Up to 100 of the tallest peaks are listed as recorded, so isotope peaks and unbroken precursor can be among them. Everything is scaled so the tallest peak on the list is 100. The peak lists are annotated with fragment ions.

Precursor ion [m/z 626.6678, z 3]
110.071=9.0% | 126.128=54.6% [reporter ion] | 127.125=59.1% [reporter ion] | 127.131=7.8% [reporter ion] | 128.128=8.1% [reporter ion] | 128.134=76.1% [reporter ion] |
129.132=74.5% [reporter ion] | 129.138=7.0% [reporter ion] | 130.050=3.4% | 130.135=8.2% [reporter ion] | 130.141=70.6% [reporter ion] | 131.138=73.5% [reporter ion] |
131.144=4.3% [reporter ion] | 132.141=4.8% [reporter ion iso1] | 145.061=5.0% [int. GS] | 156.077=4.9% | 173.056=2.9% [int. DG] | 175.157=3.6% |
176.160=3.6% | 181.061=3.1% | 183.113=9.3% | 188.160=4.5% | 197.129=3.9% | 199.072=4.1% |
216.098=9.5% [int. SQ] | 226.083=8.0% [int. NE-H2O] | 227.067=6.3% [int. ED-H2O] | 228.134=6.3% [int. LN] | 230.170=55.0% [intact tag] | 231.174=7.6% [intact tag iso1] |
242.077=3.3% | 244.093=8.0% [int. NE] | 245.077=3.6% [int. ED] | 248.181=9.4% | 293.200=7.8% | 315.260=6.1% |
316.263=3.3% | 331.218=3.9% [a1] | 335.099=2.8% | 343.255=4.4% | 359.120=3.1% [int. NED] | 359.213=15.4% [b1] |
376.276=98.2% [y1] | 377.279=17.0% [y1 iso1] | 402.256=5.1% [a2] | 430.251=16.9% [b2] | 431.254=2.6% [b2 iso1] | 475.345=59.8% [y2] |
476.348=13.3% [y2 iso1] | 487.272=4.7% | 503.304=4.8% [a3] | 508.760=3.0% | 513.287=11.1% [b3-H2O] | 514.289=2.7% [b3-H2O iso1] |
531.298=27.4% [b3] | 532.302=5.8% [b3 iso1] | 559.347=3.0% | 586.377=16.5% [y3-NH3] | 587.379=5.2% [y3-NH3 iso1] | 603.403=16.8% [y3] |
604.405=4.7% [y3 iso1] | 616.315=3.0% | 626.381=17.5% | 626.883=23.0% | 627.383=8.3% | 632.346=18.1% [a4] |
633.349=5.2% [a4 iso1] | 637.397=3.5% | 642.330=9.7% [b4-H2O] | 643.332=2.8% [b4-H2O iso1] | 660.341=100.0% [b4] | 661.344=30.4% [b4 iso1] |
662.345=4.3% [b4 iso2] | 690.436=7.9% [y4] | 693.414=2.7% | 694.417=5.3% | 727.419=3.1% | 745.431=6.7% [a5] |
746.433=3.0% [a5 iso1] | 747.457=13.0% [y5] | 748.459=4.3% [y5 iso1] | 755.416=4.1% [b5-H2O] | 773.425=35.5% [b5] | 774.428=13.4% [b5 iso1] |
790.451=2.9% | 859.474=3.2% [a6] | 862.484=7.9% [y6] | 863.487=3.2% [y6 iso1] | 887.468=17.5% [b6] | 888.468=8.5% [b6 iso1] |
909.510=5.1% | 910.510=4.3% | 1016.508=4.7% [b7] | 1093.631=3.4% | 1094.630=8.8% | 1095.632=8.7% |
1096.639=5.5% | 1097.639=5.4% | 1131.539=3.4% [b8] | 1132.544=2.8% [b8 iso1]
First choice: [TMT6plex]-EATELNEDGSQVK[TMT6plex], 99%
Modifications: a TMT 6/10/11-plex tag on the N-terminus and a TMT 6/10/11-plex tag on K13 | Theoretical neutral mass: 1876.9784 Da | Error: +1.7 ppm | Share of listed intensity explained: 85% | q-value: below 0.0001 | Protein: RCC1 domain-containing protein 1 (RCCD1, A6NED2) | Location: 259-271 | Species: Homo sapiens | Neutral mass: 1876.982 Da | Stretches of unproven order: none

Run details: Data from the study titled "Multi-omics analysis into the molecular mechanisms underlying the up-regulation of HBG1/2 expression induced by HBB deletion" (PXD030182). Taxon: Homo sapiens. FASP trypsin digestion, 6-plex TMT labelling, HPLC peptide fractionation, TiO2 phosphopeptide enrichment; nano-LC (EASY-nLC 1000) C18 gradient with formic acid/acetonitrile, Orbitrap Exploris 480, DDA top-15 HCD. The sample: strain: HUDEP2; material: cells; mixed conditions: wild type and HBB knockout. Proteins were digested with trypsin. Tandem mass spectra were obtained by HCD.